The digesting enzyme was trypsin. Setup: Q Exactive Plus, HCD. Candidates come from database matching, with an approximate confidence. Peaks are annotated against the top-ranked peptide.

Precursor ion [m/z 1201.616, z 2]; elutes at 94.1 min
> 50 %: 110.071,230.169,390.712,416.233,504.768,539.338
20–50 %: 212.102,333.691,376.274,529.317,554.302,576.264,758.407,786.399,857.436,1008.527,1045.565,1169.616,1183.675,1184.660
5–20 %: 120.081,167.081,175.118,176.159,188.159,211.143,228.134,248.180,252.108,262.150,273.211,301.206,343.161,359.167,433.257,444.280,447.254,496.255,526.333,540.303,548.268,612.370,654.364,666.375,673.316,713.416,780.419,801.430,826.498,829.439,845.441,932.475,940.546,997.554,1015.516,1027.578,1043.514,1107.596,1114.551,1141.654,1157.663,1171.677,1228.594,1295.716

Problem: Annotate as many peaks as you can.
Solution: 376.274 -> y1, 539.338 -> y2, 654.364 -> y3, 801.430 -> y4, 301.206 -> b1, 416.233 -> b2, 576.264 -> b3, 673.316 -> b4, 786.399 -> b5, 857.436 -> b6, 1043.514 -> b7, 1114.551 -> b8, 1228.594 -> b9, 997.554 -> y6-64, 1295.716 -> y9-64, 273.211 -> a1, 548.268 -> a3, 758.407 -> a5, 829.439 -> a6, 1015.516 -> a7, 1169.616 -> p-64^2, 120.081 -> imm(F), 230.169 -> whole tag

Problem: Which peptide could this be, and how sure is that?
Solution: [TMT6plex]-ADC[Carbamidomethyl]PIAWANLM[Oxidation]LFDYK[TMT6plex]
Certainty: near certain, 99%